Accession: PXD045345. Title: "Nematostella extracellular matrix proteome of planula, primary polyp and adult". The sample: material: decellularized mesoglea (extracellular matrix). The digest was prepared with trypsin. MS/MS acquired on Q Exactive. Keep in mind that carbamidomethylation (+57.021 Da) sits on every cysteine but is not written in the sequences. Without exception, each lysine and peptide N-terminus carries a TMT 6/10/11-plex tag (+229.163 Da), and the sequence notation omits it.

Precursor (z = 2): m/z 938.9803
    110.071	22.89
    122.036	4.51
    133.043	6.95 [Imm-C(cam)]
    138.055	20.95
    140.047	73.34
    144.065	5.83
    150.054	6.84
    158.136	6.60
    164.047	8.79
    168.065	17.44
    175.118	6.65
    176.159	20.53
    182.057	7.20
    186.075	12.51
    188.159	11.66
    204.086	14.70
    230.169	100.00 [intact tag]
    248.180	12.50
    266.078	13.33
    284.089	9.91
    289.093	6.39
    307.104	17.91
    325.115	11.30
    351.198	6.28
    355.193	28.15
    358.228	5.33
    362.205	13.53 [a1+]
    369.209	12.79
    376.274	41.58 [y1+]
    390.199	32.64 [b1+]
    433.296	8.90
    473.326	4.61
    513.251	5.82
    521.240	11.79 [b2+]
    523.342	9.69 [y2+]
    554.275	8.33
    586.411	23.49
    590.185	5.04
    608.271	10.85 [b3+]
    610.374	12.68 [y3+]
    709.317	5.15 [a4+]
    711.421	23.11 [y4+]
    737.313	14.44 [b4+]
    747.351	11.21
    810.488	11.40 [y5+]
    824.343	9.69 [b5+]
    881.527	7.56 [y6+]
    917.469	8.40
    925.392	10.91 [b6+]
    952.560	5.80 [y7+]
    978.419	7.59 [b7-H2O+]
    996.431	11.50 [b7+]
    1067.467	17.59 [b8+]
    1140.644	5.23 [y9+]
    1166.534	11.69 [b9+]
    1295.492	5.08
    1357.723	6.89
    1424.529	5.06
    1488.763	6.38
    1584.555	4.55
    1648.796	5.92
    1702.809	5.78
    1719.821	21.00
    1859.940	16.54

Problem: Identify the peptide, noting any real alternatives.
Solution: CMSESTAAVTSFK
Est. probability: 99%

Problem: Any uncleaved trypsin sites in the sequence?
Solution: None.

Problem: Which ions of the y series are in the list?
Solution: y1, y2, y3, y4, y5, y6, y7 and y9.

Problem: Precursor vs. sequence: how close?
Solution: Compared with the calculated m/z (938.9811), the error amounts to -0.8 ppm.